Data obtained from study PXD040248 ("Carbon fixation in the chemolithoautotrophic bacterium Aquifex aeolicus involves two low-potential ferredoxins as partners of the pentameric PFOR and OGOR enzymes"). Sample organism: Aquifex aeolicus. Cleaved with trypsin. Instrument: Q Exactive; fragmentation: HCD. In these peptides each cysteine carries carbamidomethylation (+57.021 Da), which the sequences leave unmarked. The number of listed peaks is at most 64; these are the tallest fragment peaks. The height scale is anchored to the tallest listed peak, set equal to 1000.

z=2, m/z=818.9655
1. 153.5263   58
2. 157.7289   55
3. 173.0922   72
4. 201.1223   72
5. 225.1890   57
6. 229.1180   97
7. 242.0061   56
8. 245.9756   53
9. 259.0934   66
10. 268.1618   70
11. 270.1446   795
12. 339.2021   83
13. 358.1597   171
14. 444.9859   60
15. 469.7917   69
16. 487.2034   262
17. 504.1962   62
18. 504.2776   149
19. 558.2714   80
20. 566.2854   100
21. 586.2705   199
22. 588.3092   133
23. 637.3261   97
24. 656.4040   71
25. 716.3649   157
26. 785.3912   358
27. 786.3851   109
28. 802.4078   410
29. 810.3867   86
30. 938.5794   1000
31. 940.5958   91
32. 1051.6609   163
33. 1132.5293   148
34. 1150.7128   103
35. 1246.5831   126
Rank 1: VEEEVIPGKPVLTAR - probable, 90%
Mods: none | Bonds covered: 6 of 14 | Protein: dTTP/UTP pyrophosphatase (aq_1718, O67613) | Organism: Aquifex aeolicus | Order taken from the database: V1-E2, P7-K9, P10-R15
Peaks accounted for:
1. 153.5263   58 "unknown"
2. 157.7289   55 "unknown"
3. 173.0922   72 "unknown"
4. 201.1223   72 "a2"
5. 225.1890   57 "unknown"
6. 229.1180   97 "b2"
7. 242.0061   56 "unknown"
8. 245.9756   53 "unknown"
9. 259.0934   66 "unknown"
10. 268.1618   70 "unknown"
11. 270.1446   795 "unknown"
12. 339.2021   83 "unknown"
13. 358.1597   171 "b3"
14. 444.9859   60 "unknown"
15. 469.7917   69 "y9^2+"
16. 487.2034   262 "b4"
17. 504.1962   62 "unknown"
18. 504.2776   149 "unknown"
19. 558.2714   80 "a5"
20. 566.2854   100 "unknown"
21. 586.2705   199 "b5"
22. 588.3092   133 "unknown"
23. 637.3261   97 "unknown"
24. 656.4040   71 "y6"
25. 716.3649   157 "unknown"
26. 785.3912   358 "unknown"
27. 786.3851   109 "unknown"
28. 802.4078   410 "unknown"
29. 810.3867   86 "unknown"
30. 938.5794   1000 "y9"
31. 940.5958   91 "unknown"
32. 1051.6609   163 "y10"
33. 1132.5293   148 "unknown"
34. 1150.7128   103 "unknown"
35. 1246.5831   126 "unknown"